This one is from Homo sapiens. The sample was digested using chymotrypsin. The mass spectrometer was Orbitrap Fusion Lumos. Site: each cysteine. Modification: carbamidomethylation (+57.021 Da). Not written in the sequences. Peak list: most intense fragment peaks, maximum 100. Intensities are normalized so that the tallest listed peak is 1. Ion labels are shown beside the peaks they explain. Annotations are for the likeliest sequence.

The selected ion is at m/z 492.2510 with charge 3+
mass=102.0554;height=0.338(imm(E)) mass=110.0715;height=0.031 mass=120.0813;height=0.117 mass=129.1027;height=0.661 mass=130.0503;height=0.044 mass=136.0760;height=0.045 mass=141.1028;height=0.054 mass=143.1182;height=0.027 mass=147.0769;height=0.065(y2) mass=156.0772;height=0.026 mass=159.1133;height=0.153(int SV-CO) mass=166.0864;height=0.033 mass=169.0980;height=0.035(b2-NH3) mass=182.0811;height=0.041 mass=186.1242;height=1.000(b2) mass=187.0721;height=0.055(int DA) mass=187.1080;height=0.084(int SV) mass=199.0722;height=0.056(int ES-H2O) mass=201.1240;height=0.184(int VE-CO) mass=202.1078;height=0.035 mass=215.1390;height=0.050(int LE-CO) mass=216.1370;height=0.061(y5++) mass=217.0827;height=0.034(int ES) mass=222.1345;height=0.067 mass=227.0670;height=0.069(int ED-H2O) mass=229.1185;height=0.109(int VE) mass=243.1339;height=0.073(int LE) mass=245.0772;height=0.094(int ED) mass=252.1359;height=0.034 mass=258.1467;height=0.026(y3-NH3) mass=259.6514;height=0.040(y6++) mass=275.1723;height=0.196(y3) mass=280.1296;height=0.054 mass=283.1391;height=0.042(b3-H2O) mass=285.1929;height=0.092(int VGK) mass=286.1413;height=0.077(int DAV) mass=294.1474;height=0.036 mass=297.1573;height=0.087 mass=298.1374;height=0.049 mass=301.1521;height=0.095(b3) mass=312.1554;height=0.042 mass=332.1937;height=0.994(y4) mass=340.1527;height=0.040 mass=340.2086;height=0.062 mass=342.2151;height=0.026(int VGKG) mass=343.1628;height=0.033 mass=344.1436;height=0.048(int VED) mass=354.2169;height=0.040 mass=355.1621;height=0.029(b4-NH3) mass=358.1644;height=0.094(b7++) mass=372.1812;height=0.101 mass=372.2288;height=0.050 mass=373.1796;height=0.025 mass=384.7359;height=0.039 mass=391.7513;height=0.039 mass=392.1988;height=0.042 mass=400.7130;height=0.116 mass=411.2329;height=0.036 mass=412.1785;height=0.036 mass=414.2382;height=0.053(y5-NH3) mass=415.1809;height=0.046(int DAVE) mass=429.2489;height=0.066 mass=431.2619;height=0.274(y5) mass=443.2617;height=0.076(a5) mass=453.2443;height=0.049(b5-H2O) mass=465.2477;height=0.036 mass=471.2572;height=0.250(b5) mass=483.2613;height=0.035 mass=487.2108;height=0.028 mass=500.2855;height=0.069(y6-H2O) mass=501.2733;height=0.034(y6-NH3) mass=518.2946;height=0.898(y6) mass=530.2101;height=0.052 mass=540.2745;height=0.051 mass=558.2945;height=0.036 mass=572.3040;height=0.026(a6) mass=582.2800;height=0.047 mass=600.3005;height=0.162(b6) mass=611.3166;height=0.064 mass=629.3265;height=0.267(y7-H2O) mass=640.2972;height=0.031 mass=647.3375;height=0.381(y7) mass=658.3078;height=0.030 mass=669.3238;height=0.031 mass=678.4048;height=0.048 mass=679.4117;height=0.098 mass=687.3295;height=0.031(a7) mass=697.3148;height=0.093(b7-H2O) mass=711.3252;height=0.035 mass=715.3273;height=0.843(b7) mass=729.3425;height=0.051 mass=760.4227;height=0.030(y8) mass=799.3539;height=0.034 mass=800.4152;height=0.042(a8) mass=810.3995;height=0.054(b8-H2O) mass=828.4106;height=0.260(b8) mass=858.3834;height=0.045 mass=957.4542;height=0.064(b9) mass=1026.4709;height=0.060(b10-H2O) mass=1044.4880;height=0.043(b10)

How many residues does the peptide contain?
15 amino acid residues.

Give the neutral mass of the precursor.
M = (m/z − 1.00728) × 3 = 1473.731 Da.

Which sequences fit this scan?
GKDAVEDLESVGKGA 99%

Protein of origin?
Dermcidin (DCD, P81605), residues 84 to 98.

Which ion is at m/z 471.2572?
m/z 471.2572 is labelled b5, which refers to the first 5 residues (GKDAV), charge 1+.

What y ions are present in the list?
y2, y3, y4, y5, y6, y7 and y8.

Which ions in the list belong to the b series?
b2, b3, b5, b6, b7, b8, b9 and b10.